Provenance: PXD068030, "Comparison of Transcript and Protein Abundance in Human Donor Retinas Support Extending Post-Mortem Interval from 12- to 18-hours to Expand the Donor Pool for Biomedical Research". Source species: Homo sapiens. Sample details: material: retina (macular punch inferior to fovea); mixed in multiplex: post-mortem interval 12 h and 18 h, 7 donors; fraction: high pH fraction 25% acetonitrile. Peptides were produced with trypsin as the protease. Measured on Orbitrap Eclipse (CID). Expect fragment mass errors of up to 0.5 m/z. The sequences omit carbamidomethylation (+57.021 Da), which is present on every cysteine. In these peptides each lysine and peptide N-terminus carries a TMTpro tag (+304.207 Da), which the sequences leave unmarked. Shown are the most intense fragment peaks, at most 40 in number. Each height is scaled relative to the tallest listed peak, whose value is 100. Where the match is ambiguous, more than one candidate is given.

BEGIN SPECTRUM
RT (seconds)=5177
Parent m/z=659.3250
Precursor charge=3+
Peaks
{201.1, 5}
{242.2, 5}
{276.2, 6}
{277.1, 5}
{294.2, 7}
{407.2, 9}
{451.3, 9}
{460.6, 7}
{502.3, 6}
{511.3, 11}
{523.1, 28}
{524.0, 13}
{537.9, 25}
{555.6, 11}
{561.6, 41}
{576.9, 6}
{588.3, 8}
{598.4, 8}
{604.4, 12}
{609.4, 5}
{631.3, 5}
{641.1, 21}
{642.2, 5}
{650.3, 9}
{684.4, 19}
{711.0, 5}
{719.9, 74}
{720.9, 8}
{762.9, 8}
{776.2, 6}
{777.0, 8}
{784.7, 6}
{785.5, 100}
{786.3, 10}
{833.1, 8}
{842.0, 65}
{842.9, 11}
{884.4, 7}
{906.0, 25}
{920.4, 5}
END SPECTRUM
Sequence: VAMQDATAQM(ox)AMLQF 85%; something unlisted 15%
Mods: oxidation on M10; Molecular formula: C78[13C]7H139N19[15N]2O26S3; Precursor error: -0.3 ppm; Share of listed intensity explained: 61%; Cleavages seen: 8 of 14; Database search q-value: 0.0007; Cleavage: one end was not made by the enzyme
Peaks accounted for:
- 276.2: y2-H2O
- 294.2: y2
- 407.2: y3
- 502.3: b7-H2O^2+
- 511.3: b7^2+
- 537.9: b8-H2O^2+
- 588.3: b3-H2O
- 609.4: y5
- 684.4: b10^2+
- 711.0: b11-H2O^2+
- 719.9: b11^2+
- 785.5: b12^2+
- 833.1: b13-H2O^2+
- 842.0: b13^2+
- 884.4: y7
- 906.0: b14^2+
- 920.4: b6